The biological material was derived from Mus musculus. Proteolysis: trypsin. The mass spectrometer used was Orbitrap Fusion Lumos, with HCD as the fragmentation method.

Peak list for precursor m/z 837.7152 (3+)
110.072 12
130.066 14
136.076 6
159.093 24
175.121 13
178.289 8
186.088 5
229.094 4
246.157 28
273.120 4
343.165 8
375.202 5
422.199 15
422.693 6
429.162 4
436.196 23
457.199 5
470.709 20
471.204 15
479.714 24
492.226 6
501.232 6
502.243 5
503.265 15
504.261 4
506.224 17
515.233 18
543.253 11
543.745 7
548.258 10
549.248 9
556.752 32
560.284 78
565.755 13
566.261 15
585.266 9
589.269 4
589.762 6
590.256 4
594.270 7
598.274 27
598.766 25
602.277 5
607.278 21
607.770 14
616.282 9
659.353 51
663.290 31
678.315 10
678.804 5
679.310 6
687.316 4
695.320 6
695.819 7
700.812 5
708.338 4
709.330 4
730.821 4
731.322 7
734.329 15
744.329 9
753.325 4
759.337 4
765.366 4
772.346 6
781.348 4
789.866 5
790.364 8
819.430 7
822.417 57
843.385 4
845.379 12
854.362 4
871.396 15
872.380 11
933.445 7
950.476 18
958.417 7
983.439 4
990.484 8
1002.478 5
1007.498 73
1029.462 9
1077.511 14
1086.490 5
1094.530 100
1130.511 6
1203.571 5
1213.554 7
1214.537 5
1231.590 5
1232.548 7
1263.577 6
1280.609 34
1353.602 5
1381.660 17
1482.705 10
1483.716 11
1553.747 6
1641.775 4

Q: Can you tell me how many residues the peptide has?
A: 23 residues in total.

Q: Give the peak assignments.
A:
* 175.121 = y1 +R
* 246.157 = y2 +A
* 375.202 = y3 +E
* 503.265 = y5 +GA
* 560.284 = y6 +G
* 659.353 = y7 +V
* 822.417 = y8 +Y
* 950.476 = y9 +Q
* 1007.498 = y10 +G
* 1094.530 = y11 +S
* 1280.609 = y12 +W
* 1381.660 = y13 +T
* 1482.705 = y14 +T
* 1553.747 = y15 +A
* 229.094 = b2 +NN
* 548.258 = b4 +YR
* 663.290 = b5 +N[Deamidated]
* 734.329 = b6 +A
* 871.396 = b7 +H
* 436.196 = b7^2
* 958.417 = b8 +S
* 479.714 = b8^2
* 1029.462 = b9 +A
* 515.233 = b9^2
* 1130.511 = b10 +T
* 565.755 = b10^2
* 616.282 = b11^2 +T
* 781.348 = b14^2 +WSG
* 845.379 = b15^2 +Q
* 543.253 = y6-NH3
* 933.445 = y9-NH3
* 1077.511 = y11-NH3
* 1263.577 = y12-NH3
* 854.362 = b7-NH3
* 470.709 = b8-H2O^2
* 471.204 = b8-NH3^2
* 506.224 = b9-H2O^2
* 556.752 = b10-H2O^2
* 1213.554 = b11-H2O
* 1214.537 = b11-NH3
* 607.278 = b11-H2O^2
* 607.770 = b11-NH3^2
* 700.812 = b12-NH3^2
* 744.329 = b13-NH3^2
* 772.346 = b14-H2O^2
* 186.088 = int(GQ)
* 273.120 = int(SGQ)
* 549.248 = int(NYRN[Deamidated])
* 110.072 = imm(H)
* 136.076 = imm(Y)
* 159.093 = imm(W)
* 566.261 = b10^2 M+1
* 1483.716 = y14 M+1

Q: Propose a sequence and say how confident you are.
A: {"NNYRN[Deamidated]AHSATTWSGQYVGGAEAR": 0.85, "NN[Deamidated]YRNAHSATTWSGQYVGGAEAR": 0.10}

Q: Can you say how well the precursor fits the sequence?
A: The expected m/z is 837.7180, making the error -3.4 ppm.

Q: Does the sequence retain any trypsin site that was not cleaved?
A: 1 in total, after R4.

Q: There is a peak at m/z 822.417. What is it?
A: m/z 822.417 is y8: the last 8 residues (YVGGAEAR), charge 1+.